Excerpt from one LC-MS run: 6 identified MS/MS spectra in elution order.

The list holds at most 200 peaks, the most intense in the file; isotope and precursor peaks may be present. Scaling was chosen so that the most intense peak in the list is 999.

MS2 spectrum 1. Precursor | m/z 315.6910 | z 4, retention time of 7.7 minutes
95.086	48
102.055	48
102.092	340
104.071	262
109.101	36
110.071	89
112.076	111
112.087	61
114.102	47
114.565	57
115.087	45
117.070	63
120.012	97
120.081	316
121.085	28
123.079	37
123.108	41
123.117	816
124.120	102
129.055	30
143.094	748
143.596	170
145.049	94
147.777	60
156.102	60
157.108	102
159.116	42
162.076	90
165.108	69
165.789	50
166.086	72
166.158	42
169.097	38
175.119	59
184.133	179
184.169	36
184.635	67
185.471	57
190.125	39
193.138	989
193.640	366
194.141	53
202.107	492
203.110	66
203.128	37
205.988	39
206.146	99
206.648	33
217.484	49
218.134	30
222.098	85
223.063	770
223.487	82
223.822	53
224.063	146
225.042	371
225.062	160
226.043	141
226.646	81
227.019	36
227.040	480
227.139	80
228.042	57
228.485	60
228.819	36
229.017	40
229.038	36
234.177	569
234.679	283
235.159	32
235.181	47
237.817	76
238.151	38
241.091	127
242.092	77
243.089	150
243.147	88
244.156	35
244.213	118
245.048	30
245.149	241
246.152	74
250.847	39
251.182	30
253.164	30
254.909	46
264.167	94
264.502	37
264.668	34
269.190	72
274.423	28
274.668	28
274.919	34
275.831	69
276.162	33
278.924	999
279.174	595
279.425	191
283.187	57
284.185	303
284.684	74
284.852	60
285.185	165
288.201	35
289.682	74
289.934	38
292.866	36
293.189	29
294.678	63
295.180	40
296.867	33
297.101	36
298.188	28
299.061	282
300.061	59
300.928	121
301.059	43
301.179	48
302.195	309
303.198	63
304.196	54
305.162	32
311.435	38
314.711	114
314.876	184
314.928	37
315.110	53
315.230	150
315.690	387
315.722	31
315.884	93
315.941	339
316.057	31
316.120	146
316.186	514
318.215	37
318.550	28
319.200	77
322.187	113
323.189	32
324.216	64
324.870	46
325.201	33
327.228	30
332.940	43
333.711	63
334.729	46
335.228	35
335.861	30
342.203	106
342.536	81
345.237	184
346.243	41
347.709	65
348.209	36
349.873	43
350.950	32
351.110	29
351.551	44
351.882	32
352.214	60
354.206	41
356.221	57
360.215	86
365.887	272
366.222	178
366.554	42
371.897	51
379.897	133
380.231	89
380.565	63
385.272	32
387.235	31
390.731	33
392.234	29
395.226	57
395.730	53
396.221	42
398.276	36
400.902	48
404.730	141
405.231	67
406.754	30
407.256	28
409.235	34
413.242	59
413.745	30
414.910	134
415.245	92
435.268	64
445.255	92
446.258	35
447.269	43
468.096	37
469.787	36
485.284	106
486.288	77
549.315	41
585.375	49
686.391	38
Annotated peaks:
| m/z | ion |
|---|---|
| 166.09 | y1 +F |
| 322.19 | y2 +R |
| 435.27 | y3 +I |
| 549.32 | y4 +N |
| 396.22 | y6^2 +LE |
| 157.11 | b2^2 +RR |
| 235.16 | b3^2 +R |
| 356.22 | b5^2 +LE |
| 237.82 | b5^3 |
| 413.24 | b6^2 +N |
| 275.83 | b6^3 |
| 469.79 | b7^2 +I |
| 305.16 | y2-17 |
| 226.65 | b3-17^2 |
| 283.19 | b4-17^2 |
| 347.71 | b5-17^2 |
| 404.73 | b6-17^2 |
| 311.44 | precursor-17^4 |
| 315.69 | precursor^4 |
| 102.06 | imm E |
| 112.09 | imm R-17 |
| 120.08 | imm F |
| 121.09 | imm F iso1 |
| 238.15 | b5^3 iso1 |
| 315.94 | precursor^4 iso1 |
| 323.19 | y2 iso1 |
| 348.21 | b5-17^2 iso1 |
| 405.23 | b6-17^2 iso1 |
| 413.75 | b6^2 iso1 |
Possible identities:
1) RRRLENIRF - 90%
Error: -1.7 ppm; Organism: Homo sapiens

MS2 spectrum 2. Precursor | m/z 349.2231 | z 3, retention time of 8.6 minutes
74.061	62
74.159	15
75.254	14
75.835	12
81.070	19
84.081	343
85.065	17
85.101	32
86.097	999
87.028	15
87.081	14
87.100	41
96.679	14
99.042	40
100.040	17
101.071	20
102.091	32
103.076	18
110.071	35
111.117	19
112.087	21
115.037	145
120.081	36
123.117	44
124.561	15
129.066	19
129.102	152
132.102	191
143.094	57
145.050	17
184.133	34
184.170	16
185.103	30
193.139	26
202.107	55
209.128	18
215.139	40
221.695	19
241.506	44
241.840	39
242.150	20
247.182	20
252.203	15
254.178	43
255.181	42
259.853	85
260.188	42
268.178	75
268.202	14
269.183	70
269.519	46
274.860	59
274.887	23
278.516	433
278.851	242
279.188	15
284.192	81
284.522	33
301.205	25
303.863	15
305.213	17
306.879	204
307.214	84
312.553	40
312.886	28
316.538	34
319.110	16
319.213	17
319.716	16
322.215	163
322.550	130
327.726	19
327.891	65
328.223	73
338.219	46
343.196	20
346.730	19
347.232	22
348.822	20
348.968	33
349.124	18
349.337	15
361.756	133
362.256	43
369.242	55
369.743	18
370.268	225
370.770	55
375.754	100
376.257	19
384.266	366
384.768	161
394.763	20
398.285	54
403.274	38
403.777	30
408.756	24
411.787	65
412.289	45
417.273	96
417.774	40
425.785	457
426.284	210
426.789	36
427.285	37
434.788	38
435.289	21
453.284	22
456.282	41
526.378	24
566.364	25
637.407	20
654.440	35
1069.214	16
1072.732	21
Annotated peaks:
| m/z | ion |
|---|---|
| 132.10 | y1 +L |
| 398.29 | b3 +KRL |
| 526.38 | b4 +K |
| 654.44 | b6 +GA |
| 327.73 | b6^2 |
| 384.27 | b7^2 +L |
| 215.14 | y2-64 |
| 328.22 | y3-64 |
| 456.28 | y5-64 |
| 268.18 | b2-17 |
| 637.41 | b6-17 |
| 319.21 | b6-17^2 |
| 375.75 | b7-17^2 |
| 327.89 | precursor-64^3 |
| 242.15 | int(GAL) |
| 84.08 | imm K-17 |
| 86.10 | imm L/I |
| 112.09 | imm R-17 |
| 87.10 | imm L/I iso1 |
| 376.26 | b7-17^2 iso1 |
| 384.77 | b7^2 iso1 |
Possible identities:
1) KRLKGALM(+15.99)L - 98%
Error: -0.3 ppm; Organism: Homo sapiens

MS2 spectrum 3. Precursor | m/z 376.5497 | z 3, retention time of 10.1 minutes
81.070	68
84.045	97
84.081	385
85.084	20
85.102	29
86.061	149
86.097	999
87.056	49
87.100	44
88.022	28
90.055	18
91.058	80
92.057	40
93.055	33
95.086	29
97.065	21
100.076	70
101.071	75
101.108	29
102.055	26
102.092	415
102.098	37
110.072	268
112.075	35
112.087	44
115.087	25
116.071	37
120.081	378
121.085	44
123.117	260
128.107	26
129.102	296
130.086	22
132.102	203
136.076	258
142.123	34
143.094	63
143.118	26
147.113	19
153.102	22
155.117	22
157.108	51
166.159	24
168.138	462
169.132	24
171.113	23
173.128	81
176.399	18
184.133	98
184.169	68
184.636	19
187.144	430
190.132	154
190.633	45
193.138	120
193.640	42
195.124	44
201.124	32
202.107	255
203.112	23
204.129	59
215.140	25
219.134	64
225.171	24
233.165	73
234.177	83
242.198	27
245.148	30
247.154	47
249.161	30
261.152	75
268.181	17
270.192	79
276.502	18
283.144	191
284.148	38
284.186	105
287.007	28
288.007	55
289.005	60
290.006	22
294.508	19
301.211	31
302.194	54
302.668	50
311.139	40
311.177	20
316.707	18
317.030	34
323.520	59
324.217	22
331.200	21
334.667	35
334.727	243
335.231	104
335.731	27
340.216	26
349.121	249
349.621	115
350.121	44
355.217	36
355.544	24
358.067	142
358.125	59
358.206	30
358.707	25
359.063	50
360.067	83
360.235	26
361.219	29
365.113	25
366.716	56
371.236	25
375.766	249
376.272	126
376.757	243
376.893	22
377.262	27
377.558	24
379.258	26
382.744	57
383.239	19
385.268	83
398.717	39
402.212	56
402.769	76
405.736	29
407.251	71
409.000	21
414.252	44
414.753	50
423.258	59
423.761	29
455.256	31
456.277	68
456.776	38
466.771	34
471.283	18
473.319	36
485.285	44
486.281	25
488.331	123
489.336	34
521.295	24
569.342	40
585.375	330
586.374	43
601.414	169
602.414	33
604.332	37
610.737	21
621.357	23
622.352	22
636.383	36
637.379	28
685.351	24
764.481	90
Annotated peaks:
| m/z | ion |
|---|---|
| 132.10 | y1 +I |
| 219.13 | y2 +S |
| 270.19 | b2 +RL |
| 407.25 | b3 +H |
| 204.13 | b3^2 |
| 521.30 | b4 +N |
| 261.15 | b4^2 |
| 334.67 | b5^2 +M(+15.99) |
| 398.72 | b6^2 +K |
| 455.26 | b7^2 +L |
| 201.12 | y2-18 |
| 195.12 | b3-18^2 |
| 604.33 | b5-64 |
| 242.20 | a2 |
| 379.26 | a3 |
| 355.22 | precursor-64^3 |
| 84.08 | imm K-17 |
| 86.10 | imm L/I |
| 87.06 | imm N |
| 101.11 | imm K |
| 110.07 | imm H |
| 112.09 | imm R-17 |
| 85.08 | imm K-17 iso1 |
| 87.10 | imm L/I iso1 |
Possible identities:
1) RLHNM(+15.99)KLSI - 99%
Error: -0.7 ppm; Organism: Homo sapiens

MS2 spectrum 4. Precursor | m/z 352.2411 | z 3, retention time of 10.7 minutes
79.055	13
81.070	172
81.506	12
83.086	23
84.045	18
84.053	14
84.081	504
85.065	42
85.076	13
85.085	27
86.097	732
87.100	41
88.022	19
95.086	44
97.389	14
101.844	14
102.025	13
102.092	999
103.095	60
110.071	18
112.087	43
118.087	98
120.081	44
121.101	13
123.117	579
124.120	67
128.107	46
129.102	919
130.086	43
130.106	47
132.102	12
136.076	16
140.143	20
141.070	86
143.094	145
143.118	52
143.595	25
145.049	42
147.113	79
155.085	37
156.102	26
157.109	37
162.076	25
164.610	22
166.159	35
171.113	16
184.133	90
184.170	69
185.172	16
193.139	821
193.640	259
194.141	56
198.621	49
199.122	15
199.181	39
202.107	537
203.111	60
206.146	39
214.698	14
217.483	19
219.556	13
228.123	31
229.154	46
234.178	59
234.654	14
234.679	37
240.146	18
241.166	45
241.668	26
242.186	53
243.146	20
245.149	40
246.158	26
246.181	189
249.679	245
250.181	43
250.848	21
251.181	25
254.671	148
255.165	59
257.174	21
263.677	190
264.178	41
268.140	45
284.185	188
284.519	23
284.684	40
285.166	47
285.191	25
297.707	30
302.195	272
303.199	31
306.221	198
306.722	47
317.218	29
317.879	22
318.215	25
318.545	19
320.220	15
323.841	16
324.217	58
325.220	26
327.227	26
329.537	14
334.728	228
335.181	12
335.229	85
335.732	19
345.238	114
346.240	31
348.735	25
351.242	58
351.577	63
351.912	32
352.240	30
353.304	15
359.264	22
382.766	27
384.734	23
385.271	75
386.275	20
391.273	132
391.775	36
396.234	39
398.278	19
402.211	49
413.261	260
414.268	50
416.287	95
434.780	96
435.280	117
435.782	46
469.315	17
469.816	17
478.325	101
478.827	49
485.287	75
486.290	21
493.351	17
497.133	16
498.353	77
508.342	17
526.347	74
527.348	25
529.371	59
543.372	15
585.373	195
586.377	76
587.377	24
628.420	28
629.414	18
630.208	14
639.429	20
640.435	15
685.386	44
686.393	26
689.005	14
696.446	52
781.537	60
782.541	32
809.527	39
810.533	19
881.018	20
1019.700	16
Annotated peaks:
| m/z | ion |
|---|---|
| 118.09 | y1 +V |
| 246.18 | y2 +K |
| 359.26 | y3 +L |
| 416.29 | y4 +G |
| 529.37 | y5 +L |
| 285.17 | b2 +RQ |
| 413.26 | b3 +K |
| 526.35 | b4 +L |
| 263.68 | b4^2 |
| 639.43 | b5 +L |
| 320.22 | b5^2 |
| 696.45 | b6 +G |
| 348.74 | b6^2 |
| 809.53 | b7 +L |
| 469.32 | b8^2 +K |
| 229.15 | y2-17 |
| 398.28 | y4-18 |
| 268.14 | b2-17 |
| 396.23 | b3-17 |
| 198.62 | b3-17^2 |
| 508.34 | b4-18 |
| 254.67 | b4-18^2 |
| 255.17 | b4-17^2 |
| 257.17 | a2 |
| 385.27 | a3 |
| 498.35 | a4 |
| 781.54 | a7 |
| 352.24 | precursor^3 |
| 84.05 | imm Q-17 |
| 84.08 | imm K-17 |
| 86.10 | imm L/I |
| 112.09 | imm R-17 |
| 85.09 | imm K-17 iso1 |
| 87.10 | imm L/I iso1 |
| 199.12 | b3-17^2 iso1 |
| 264.18 | b4^2 iso1 |
| 386.28 | a3 iso1 |
| 414.27 | b3 iso1 |
| 469.82 | b8^2 iso1 |
| 527.35 | b4 iso1 |
| 640.44 | b5 iso1 |
| 782.54 | a7 iso1 |
| 810.53 | b7 iso1 |
Possible identities:
1) RQKLLGLKV - 99%
Error: -0.7 ppm; Organism: Homo sapiens

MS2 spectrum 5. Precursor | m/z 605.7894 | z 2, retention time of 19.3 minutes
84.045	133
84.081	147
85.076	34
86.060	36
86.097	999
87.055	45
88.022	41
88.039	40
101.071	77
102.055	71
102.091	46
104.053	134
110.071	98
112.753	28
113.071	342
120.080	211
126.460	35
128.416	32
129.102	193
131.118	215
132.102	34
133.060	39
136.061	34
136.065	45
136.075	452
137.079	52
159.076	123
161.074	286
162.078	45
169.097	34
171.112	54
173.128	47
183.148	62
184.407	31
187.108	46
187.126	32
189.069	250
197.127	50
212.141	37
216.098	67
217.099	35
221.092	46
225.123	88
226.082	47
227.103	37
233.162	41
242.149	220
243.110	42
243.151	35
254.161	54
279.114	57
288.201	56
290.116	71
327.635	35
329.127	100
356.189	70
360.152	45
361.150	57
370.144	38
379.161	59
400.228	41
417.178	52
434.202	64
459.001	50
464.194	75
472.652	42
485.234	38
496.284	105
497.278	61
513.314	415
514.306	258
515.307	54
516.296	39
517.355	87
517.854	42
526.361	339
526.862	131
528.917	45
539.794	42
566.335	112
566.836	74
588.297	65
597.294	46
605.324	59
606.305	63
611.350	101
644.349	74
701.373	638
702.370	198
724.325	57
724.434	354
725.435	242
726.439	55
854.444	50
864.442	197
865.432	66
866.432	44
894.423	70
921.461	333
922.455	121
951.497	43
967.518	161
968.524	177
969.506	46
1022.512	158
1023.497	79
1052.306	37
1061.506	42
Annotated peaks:
| m/z | ion |
|---|---|
| 132.10 | y1 +I |
| 513.31 | y4 +PRQ |
| 644.35 | y5 +M |
| 701.37 | y6 +G |
| 864.44 | y7 +Y |
| 921.46 | y8 +G |
| 1022.51 | y9 +T |
| 189.07 | b2 +GM |
| 290.12 | b3 +T |
| 242.15 | y2-18 |
| 496.28 | y4-17 |
| 329.13 | b4-18 |
| 161.07 | a2 |
| 159.08 | int(TG) |
| 221.09 | int(GY) |
| 254.16 | int(PR) |
| 379.16 | int(TGYG) |
| 84.05 | imm Q-17 |
| 86.10 | imm L/I |
| 101.07 | imm Q |
| 104.05 | imm M |
| 136.08 | imm Y |
| 137.08 | imm Y iso1 |
| 162.08 | a2 iso1 |
| 243.15 | y2-18 iso1 |
| 702.37 | y6 iso1 |
Possible identities:
1) GMTGYGMPRQI - 99%
Error: +0.7 ppm

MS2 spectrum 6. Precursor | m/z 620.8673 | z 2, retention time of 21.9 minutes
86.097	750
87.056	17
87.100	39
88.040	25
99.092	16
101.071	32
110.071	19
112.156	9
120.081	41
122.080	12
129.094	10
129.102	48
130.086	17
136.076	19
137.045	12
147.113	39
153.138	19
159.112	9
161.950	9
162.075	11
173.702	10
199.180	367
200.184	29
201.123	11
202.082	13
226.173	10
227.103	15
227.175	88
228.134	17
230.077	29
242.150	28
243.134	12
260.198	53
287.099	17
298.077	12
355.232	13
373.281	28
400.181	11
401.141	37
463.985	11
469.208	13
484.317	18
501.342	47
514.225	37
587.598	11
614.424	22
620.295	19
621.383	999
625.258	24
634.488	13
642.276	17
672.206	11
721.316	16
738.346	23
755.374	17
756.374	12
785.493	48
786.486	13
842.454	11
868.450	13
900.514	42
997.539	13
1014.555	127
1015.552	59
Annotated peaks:
| m/z | ion |
|---|---|
| 147.11 | y1 +K |
| 260.20 | y2 +L |
| 373.28 | y3 +I |
| 501.34 | y4 +Q |
| 614.42 | y5 +I |
| 785.49 | y7 +GN |
| 900.51 | y8 +D |
| 1014.56 | y9 +N |
| 227.18 | b2 +II |
| 868.45 | b8 |
| 129.10 | y1-18 |
| 130.09 | y1-17 |
| 484.32 | y4-17 |
| 997.54 | y9-17 |
| 199.18 | a2 |
| 202.08 | int(ND-28) |
| 228.13 | int(IN) |
| 230.08 | int(ND) |
| 242.15 | int(IQ) |
| 287.10 | int(NDG) |
| 355.23 | int(IQI) |
| 400.18 | int(INDG) |
| 401.14 | int(NDGN) |
| 86.10 | imm L/I |
| 87.06 | imm N |
| 88.04 | imm D |
| 101.07 | imm Q |
| 87.10 | imm L/I iso1 |
| 200.18 | a2 iso1 |
| 1015.55 | y9 iso1 |
Possible identities:
1) IINDGNIQILK - 99%
Error: +1.1 ppm; Organism: Homo sapiens

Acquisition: Organism(s): Homo sapiens. Tissue pulverised and lysed; HLA class I complexes immunopurified with W6/32 antibody on Protein G; peptides eluted in 10% acetic acid; offline RP-HPLC into 11 pooled fractions; nano LC-MS/MS on Q Exactive, label-free. Sample conditions: material: kidney tumour tissue; clinical group: renal cell carcinoma; extract: HLA class I immunopeptides (W6/32 immunoprecipitation); fraction: 3. Protease treatment was omitted before the peptides were measured. Instrument used: Q Exactive HF.